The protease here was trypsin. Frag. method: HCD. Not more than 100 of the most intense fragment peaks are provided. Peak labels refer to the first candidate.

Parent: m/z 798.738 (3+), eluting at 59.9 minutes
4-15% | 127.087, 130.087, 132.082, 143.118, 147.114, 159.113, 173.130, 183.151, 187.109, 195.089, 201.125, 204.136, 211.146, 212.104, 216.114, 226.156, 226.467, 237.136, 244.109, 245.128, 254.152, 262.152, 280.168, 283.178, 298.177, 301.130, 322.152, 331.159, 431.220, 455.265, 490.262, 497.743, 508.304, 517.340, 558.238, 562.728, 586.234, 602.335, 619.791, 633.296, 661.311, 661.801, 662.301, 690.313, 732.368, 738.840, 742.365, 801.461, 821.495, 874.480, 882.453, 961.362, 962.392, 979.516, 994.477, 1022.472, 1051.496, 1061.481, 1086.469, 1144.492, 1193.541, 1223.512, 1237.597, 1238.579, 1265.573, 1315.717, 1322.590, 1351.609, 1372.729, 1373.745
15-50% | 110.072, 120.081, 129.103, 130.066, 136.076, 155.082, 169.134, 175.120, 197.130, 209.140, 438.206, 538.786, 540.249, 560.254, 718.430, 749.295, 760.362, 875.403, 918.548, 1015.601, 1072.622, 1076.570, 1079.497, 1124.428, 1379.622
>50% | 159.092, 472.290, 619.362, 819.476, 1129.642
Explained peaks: 819.48 -> y7; 159.09 -> imm(W); 1129.64 -> y11; 619.36 -> y5; 472.29 -> y4; 718.43 -> y6; 1079.50 -> b10; 1015.60 -> y9; 169.13 -> int. PV-CO; 120.08 -> imm(F); 1072.62 -> y10; 875.40 -> b8; 438.21 -> b8(2+); 110.07 -> imm(H); 1379.62 -> b13; 540.25 -> b10(2+); 918.55 -> y8; 175.12 -> y1; 197.13 -> int. PV; 209.14 -> a2; 155.08 -> int. GP; 560.25 -> b5; 1265.57 -> b11; 1022.47 -> b9; 662.30 -> b12(2+) 13C; 1322.59 -> b12; 280.17 -> int. PVT-H2O; 237.14 -> b2; 455.27 -> y4-NH3; 661.80 -> b12(2+); 212.10 -> int. GGP; 690.31 -> b13(2+); 298.18 -> int. PVT; 742.37 -> b7-H2O; 244.11 -> int. GW; 322.15 -> b6-H2O(2+); 262.15 -> y2; 254.15 -> int. GPV; 661.31 -> b6; 173.13 -> int. TV-CO; 201.13 -> int. TV; 331.16 -> b6(2+); 1061.48 -> b10-H2O; 1315.72 -> y12; 1372.73 -> y13; 508.30 -> y9(2+); 431.22 -> b4; 216.11 -> b4(2+); 127.09 -> int. GP-CO; 994.48 -> a9; 633.30 -> b11(2+); 183.15 -> int. PL-CO; 1051.50 -> a10; 738.84 -> b14(2+); 195.09 -> int. GH; 602.34 -> y5-NH3; 211.15 -> int. PL; 801.46 -> y7-H2O; 245.13 -> y2-NH3; 301.13 -> int. GWG
Sequence: HVGHETVDFGWGGPVTVFPLSR
Posterior probability: 99%
Mods: none
Chemical formula: C111H160N30O30
Theoretical neutral mass: 2393.1917 Da
Share of listed intensity explained: 73%
Order not shown by the fragments: H1-V2, G3-H4, V7-D8, P19-L20